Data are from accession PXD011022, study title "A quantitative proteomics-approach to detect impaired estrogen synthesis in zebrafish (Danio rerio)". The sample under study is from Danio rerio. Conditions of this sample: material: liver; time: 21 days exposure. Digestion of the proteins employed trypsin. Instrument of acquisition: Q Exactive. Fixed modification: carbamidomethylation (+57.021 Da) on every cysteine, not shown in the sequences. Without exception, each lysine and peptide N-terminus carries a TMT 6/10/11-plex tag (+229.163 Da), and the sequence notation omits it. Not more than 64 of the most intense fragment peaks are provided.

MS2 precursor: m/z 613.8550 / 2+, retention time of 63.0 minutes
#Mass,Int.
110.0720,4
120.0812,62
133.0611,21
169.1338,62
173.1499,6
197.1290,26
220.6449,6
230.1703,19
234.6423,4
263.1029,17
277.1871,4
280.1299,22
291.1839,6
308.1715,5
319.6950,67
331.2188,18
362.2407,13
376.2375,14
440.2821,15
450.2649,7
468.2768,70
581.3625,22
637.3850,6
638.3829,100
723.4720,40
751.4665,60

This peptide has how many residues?
Length: 9 residues.

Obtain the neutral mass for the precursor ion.
1225.695 Da, found by subtracting 1.00728 from the m/z and multiplying the difference by 2.

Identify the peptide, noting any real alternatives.
THLGLPVFN (99%)

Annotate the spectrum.
110.0720: imm H, 120.0812: imm F, 133.0611: y1, 169.1338: int(PV-CO), 197.1290: int(PV), 230.1703: whole tag, 263.1029: y2-NH3, 280.1299: y2, 308.1715: int(HLG), 319.6950: b4++, 331.2188: b1, 376.2375: b5++, 440.2821: a2, 450.2649: b2-H2O, 468.2768: b2, 581.3625: b3, 638.3829: b4, 723.4720: a5, 751.4665: b5

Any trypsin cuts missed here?
Missed sites: 0.

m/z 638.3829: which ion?
At m/z 638.3829 the ion is b4, which denotes the first 4 residues (THLG), charge 1+.